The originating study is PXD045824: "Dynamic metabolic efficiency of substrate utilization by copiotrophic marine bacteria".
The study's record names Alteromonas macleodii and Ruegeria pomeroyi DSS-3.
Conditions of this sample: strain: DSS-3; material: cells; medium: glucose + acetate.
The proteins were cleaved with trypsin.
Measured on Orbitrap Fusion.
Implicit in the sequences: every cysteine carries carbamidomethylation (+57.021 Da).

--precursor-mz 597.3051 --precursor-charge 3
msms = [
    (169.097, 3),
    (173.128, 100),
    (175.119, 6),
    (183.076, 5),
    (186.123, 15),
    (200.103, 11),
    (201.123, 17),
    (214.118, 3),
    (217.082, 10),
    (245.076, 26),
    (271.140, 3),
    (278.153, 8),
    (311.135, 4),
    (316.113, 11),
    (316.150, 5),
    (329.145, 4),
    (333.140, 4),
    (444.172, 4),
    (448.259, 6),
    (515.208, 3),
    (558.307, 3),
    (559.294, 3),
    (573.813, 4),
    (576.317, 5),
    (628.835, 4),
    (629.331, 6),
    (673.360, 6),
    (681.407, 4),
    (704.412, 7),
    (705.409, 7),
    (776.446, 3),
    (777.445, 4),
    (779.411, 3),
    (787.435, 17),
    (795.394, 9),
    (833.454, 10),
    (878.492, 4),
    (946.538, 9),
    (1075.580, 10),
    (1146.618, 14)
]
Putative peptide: SLDEAQAEIEKQGLMK [99%]
Molecular formula: C75H128N20O28S
Matched intensity: 78%
Backbone bonds with an ion: 11 of 15
Protein's organism: Ruegeria pomeroyi
Residues whose order the peaks leave open: S1-L2, A5-Q6, G13-L14, M15-K16
Fragment assignments: 278.15 y2 +MK; 448.26 y4 +GL; 576.32 y5 +Q; 704.41 y6 +K; 833.45 y7 +E; 946.54 y8 +I; 1075.58 y9 +E; 1146.62 y10 +A; 573.81 y10 2+; 673.36 y12 2+ +AQ; 795.39 y14 2+ +DE; 201.12 b2 +SL; 316.15 b3 +D; 559.29 y5-NH3; 628.84 y11-H2O 2+; 629.33 y11-NH3 2+; 173.13 a2; 200.10 internal AQ; 217.08 internal DE-CO; 245.08 internal DE; 271.14 internal AQA; 311.14 internal EAQ-H2O; 316.11 internal DEA; 329.15 internal EAQ; 444.17 internal DEAQ